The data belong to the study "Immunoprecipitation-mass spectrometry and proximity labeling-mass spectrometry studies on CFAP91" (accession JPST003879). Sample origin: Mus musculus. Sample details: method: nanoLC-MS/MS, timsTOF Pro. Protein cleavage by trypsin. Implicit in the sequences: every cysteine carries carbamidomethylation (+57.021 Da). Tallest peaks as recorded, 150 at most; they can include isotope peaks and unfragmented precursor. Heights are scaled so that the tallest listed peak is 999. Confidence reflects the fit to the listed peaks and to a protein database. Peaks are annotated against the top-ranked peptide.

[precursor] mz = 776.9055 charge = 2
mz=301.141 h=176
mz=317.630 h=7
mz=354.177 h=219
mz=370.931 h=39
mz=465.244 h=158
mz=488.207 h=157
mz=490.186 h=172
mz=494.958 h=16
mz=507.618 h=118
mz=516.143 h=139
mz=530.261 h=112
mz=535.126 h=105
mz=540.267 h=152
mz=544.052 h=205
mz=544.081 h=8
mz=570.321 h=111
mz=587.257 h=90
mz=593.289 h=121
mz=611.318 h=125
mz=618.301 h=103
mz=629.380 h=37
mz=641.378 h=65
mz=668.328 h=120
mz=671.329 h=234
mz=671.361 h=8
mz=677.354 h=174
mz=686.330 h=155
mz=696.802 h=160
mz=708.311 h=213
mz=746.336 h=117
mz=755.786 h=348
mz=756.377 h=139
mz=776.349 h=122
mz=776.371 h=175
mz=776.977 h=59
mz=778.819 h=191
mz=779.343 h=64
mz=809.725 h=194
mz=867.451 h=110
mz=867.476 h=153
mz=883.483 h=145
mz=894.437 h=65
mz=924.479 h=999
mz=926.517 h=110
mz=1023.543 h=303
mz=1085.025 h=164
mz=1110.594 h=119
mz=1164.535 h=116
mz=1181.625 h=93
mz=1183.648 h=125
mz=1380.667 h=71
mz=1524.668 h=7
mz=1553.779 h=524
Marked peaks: 641.378 y6, 867.476 y8 +PE, 924.479 y9 +G, 1023.543 y10 +V, 1110.594 y11 +S, 1181.625 y12 +A, 677.354 y14²⁺ +TA, 530.261 b7, 354.177 b5-H2O, 611.318 b8-H2O, 668.328 b9-H2O, 894.437 b11-H2O
Ranked matches:
#1 AGATAASVGPEAPGQLR | very likely
Mods: none
Share of listed intensity explained: 32%
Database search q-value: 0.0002
Protein match: E3 ubiquitin-protein ligase ZNRF4 (Znrf4, Q9DAH2)
Taxon: Mus musculus
Neutral mass: 1551.796 Da